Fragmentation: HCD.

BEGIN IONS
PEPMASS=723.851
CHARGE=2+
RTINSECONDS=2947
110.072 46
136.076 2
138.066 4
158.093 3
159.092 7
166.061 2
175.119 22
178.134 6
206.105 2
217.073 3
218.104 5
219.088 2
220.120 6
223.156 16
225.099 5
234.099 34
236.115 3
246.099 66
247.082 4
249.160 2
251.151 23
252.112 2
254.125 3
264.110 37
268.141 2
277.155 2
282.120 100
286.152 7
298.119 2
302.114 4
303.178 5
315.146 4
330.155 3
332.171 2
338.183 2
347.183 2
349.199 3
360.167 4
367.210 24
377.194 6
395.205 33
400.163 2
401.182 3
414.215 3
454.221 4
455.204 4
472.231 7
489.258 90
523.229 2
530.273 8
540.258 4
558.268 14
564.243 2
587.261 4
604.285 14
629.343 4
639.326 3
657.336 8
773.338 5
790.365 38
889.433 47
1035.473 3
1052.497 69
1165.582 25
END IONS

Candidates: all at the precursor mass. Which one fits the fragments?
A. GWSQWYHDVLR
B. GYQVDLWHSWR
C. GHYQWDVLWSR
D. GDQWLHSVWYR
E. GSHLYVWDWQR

Selected: E, GSHLYVWDWQR.

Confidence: firm
Labelled peaks: 110.072 (immonium H), 136.076 (immonium Y), 158.093 (y1-NH3), 159.092 (immonium W), 175.119 (y1), 223.156 (internal HL-CO), 225.099 (internal SH), 249.160 (internal LY-CO), 251.151 (internal HL), 254.125 (a3), 264.110 (b3-H2O), 277.155 (internal LY), 282.120 (b3), 286.152 (y2-NH3), 302.114 (internal WD), 303.178 (y2), 315.146 (internal WQ), 338.183 (internal SHL), 367.210 (a4), 377.194 (b4-H2O), 395.205 (b4), 401.182 (internal VWD), 414.215 (internal HLY), 472.231 (y3-NH3), 489.258 (y3), 530.273 (a5), 540.258 (b5-H2O), 558.268 (b5), 564.243 (internal YVWD), 587.261 (y4-NH3), 604.285 (y4), 629.343 (a6), 639.326 (b6-H2O), 657.336 (b6), 773.338 (y5-NH3), 790.365 (y5), 889.433 (y6), 1035.473 (y7-NH3), 1052.497 (y7), 1165.582 (y8)